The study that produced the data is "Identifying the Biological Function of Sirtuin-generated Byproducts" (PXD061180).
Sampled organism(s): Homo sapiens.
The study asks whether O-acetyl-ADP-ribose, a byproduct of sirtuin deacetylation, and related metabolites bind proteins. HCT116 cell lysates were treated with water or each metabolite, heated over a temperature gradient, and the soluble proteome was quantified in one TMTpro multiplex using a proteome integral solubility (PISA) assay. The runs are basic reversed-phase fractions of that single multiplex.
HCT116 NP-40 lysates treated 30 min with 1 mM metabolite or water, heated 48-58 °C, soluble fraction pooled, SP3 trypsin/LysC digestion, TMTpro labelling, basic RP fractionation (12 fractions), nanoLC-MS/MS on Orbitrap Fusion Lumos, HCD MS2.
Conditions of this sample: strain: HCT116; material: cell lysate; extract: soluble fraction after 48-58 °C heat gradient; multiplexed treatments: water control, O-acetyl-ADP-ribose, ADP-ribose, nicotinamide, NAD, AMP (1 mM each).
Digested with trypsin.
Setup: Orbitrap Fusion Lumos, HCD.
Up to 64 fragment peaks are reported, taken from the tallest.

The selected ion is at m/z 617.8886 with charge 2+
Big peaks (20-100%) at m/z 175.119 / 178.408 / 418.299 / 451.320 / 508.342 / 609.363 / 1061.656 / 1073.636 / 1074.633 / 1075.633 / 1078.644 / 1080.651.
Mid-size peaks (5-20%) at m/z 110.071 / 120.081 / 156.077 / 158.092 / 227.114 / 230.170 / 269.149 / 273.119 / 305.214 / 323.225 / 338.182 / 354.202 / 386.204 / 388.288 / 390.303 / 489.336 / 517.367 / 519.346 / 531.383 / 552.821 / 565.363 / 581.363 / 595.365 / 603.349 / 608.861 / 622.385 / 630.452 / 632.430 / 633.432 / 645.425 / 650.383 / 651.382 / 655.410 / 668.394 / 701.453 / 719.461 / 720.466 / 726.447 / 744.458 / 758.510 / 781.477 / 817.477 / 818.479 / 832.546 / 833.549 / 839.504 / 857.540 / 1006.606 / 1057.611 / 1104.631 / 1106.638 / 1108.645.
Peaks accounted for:
y1 +R	175.119
y5	603.349
y7 +TL	817.477
b1 +(tmtpro)-L	418.299
b2 +T	519.346
b3 +L	632.430
b4 +S	719.461
b5 +I	832.546
y1-NH3	158.092
y2-NH3	273.119
y3-NH3	386.204
b4-H2O	701.453
a1	390.303
intact tag	305.214
Putative peptide: (tmtpro)-LTLSILDR (prob. 99%)
PTMs: a TMTpro tag on the N-terminus
Error: +0.7 ppm
Backbone bonds with an ion: 6 of 7
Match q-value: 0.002
Protein: Proteasome subunit beta type-2 (PSMB2, P49721)
Position in protein: 138-145
Taxon: Homo sapiens
Precursor neutral mass: 1233.763 Da